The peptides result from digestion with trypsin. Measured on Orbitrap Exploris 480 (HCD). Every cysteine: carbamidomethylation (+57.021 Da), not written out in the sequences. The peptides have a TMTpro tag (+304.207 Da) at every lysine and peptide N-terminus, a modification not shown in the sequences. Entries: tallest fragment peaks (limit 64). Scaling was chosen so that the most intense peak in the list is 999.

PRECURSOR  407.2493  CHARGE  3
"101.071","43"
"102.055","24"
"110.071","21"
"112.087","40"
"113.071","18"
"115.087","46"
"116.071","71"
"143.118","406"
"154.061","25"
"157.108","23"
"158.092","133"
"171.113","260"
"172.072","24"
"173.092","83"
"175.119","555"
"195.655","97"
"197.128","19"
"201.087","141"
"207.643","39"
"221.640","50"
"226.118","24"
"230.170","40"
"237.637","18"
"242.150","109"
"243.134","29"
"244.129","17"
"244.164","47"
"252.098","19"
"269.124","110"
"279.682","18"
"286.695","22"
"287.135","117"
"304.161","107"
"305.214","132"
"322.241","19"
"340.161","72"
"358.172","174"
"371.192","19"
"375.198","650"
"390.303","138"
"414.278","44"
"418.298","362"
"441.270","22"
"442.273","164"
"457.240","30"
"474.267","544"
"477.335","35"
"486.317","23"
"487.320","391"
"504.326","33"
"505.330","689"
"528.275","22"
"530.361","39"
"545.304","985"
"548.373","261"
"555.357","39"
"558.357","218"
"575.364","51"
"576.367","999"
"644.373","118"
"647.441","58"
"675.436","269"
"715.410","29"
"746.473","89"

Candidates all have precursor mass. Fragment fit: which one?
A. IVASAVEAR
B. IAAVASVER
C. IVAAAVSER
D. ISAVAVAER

D, sequence ISAVAVAER.

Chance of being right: 0.99
Fragment ions: 175.119 [y1], 304.161 [y2], 375.198 [y3], 474.267 [y4], 237.637 [y4^2+], 545.304 [y5], 644.373 [y6], 715.410 [y7], 418.298 [b1], 505.330 [b2], 576.367 [b3], 675.436 [b4], 746.473 [b5], 157.108 [y1-H2O], 158.092 [y1-NH3], 287.135 [y2-NH3], 358.172 [y3-NH3], 457.240 [y4-NH3], 528.275 [y5-NH3], 487.320 [b2-H2O], 558.357 [b3-H2O], 390.303 [a1], 477.335 [a2], 548.373 [a3], 647.441 [a4], 143.118 [int(AV-CO)], 171.113 [int(AV)], 173.092 [int(AE-CO)], 201.087 [int(AE)], 242.150 [int(AVA)], 371.192 [int(AVAE)], 102.055 [immonium E], 112.087 [immonium R-NH3], 305.214 [cleaved tag]